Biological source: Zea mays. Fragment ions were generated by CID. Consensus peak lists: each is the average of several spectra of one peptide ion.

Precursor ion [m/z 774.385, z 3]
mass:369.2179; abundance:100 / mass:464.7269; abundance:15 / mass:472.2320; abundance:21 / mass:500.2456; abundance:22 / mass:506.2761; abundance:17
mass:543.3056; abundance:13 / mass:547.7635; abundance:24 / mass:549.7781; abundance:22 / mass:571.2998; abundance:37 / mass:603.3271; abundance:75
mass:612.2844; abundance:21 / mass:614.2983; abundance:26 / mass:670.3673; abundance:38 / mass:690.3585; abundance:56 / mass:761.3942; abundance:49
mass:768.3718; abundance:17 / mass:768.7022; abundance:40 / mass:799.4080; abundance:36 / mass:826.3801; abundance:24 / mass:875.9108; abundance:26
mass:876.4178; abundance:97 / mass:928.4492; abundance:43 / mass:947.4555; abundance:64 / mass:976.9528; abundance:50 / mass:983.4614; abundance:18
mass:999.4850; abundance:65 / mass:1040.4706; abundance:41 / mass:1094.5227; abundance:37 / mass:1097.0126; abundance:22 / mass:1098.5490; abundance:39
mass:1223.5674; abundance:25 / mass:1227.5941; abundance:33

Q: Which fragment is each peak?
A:
369.2179: y3
464.7269: b8^2
472.2320: b4
500.2456: b9^2
506.2761: y4
543.3056: a5
547.7635: y10^2
549.7781: b10^2
571.2998: b5
603.3271: y5
612.2844: y11^2
614.2983: b11^2
670.3673: b6
690.3585: y6
761.3942: y7
768.3718: p-H2O^3
768.7022: p-NH3^3
799.4080: b7
826.3801: y15^2
875.9108: y16^2
876.4178: y8
928.4492: b8
947.4555: y9
976.9528: b18^2
999.4850: b9
1040.4706: y19^2
1094.5227: y10
1097.0126: y20^2
1098.5490: b10
1223.5674: y11
1227.5941: b11

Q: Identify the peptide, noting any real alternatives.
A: KIDDVVEEAVEFADASPHPPR - very strong